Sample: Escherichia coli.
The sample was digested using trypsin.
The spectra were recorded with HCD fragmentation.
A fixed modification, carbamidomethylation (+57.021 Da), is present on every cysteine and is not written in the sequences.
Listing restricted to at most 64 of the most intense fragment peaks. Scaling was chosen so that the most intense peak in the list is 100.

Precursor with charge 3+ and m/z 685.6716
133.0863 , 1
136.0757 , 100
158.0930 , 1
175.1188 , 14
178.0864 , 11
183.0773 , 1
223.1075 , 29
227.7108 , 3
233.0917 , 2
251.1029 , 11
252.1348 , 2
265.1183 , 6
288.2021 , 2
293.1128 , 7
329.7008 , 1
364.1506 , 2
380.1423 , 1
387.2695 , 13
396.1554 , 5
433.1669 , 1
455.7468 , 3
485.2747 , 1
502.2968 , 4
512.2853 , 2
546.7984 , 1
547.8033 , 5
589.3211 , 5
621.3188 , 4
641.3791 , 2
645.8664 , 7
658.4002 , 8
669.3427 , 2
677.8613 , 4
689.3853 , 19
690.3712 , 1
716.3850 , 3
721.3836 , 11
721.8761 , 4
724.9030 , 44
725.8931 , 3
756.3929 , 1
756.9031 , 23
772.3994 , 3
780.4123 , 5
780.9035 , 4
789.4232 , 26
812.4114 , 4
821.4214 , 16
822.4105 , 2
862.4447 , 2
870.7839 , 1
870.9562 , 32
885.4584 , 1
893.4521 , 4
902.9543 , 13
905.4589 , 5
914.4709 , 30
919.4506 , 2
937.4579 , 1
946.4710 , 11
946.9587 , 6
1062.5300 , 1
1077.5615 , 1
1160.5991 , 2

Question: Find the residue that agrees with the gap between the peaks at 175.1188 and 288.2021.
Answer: Gap 113.0833: leucine or isoleucine (L/I), residue mass 113.0841.

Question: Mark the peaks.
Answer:
y1 175.1188
y2 288.2021
y3 387.2695
y4 502.2968
y5 658.4002
y5^2+ 329.7008
y7^2+ 455.7468
y8^2+ 512.2853
y9^2+ 547.8033
y10^2+ 621.3188
y11^2+ 677.8613
y12^2+ 721.3836
y13^2+ 756.9031
y14^2+ 821.4214
y15^2+ 902.9543
y16^2+ 946.4710
b2 251.1029
y1-17 158.0930
y4-17 485.2747
y5-17 641.3791
y6-17 756.3929
y7-17 893.4521
y10-64^2+ 589.3211
y11-64^2+ 645.8664
y11-17^2+ 669.3427
y12-64^2+ 689.3853
y13-64^2+ 724.9030
y14-64^2+ 789.4232
y14-18^2+ 812.4114
y15-64^2+ 870.9562
y16-64^2+ 914.4709
y16-18^2+ 937.4579
b2-18 233.0917
b3-18 396.1554
a2 223.1075
internal-YE-28 265.1183
internal-YE 293.1128
internal-YEA 364.1506
internal-SYE 380.1423
Y immonium 136.0757

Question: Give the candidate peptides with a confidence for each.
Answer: {"YSYEASLM(ox)ALHDRDVIR": "almost certain"}

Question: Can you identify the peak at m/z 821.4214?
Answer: Ion y14^2+ is the peak at m/z 821.4214: the last 14 residues (EASLMALHDRDVIR), charge 2+.

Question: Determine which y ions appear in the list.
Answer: y1, y2, y3, y4, y5, y7, y8, y9, y10, y11, y12, y13, y14, y15 and y16.

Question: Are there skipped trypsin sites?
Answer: The peptide has 1, after R13.

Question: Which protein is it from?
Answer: Formate acetyltransferase 1 (pflB, P09373), residues 505 to 521.